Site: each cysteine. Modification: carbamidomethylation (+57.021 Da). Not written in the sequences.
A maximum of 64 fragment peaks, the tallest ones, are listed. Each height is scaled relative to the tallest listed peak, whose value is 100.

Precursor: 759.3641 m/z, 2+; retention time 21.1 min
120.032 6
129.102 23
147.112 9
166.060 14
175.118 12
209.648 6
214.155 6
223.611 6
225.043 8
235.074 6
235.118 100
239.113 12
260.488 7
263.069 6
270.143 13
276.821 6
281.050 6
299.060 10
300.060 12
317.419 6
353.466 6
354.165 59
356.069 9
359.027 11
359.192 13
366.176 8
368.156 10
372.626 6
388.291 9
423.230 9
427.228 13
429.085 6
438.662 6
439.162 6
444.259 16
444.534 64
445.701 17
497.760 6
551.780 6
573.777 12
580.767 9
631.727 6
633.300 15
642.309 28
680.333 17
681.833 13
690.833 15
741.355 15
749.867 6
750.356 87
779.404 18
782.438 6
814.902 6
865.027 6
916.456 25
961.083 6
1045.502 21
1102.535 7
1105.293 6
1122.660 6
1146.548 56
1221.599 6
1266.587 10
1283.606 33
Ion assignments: b(2) 235.118 | parent-H2O^2 750.356 | b(3)-H2O 354.165 | y(9) 1146.548 | y(10) 1283.606 | y(10)^2 642.309 | y(7) 916.456 | y(8) 1045.502 | y(6) 779.404 | y(5) 680.333 | y(11)^2 690.833 | y(10)-H2O^2 633.300 | y(11)-H2O^2 681.833 | internal-HT 239.113 | y(1) 175.118 | y(9)^2 573.777 | y(10)-NH3 1266.587 | internal-HTE 368.156 | y(3) 423.230 | internal-EHV 366.176
Suggested sequence: HPHTEHVQQ[Deamidated]TFR
Confidence in the match: 0.50
Also possible: HPHTEHVQ[Deamidated]QTFR, probability 0.50
Measured neutral mass: 1516.714 Da

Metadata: Organism: Homo sapiens. Experimental condition: clinical group: histologically normal; time: adult; material: heart; extract: basic reversed-phase peptide fractionation; method: basic reversed-phase fractionation, LTQ Orbitrap Elite; fraction: 24. Proteolytic enzyme: trypsin. The peptide ions were fragmented by HCD.